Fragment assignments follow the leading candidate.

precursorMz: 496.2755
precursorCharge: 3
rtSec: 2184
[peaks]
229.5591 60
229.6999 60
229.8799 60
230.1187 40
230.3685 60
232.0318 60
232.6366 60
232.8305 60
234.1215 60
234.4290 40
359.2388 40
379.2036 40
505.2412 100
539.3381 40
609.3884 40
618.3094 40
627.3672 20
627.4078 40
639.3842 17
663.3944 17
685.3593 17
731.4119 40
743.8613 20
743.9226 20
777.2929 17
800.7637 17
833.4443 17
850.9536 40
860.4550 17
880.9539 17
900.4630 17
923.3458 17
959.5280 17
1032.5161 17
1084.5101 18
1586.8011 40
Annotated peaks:
| m/z | ion |
|---|---|
| 505.2412 | y4 |
| 731.4119 | y6 +II |
| 860.4550 | y7 +E |
| 959.5280 | y8 +V |
| 627.3672 | b6 |
Possible identities:
#1 ELATIVEIIDQSR (90%)
Elemental formula: C64H111N17O23 | Monoisotopic mass: 1485.8039 Da | Precursor mass error: +0.5 ppm | Intensity explained: 15% | Bond coverage: 4 of 12 | Observed mass: 1485.805 Da | Order not fixed by the main ion series: E1-I5, D10-R13

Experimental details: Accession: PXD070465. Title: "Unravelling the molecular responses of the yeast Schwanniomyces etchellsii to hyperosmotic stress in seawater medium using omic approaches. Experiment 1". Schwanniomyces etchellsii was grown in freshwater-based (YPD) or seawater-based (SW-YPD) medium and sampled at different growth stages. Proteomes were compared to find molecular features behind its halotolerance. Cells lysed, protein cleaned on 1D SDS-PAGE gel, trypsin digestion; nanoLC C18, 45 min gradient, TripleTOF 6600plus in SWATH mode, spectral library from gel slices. Sample conditions: organism: Schwanniomyces etchellsii; strain: CECT 11406; material: yeast cells. Proteolysis was carried out with trypsin. Acquisition was done on TripleTOF 6600+.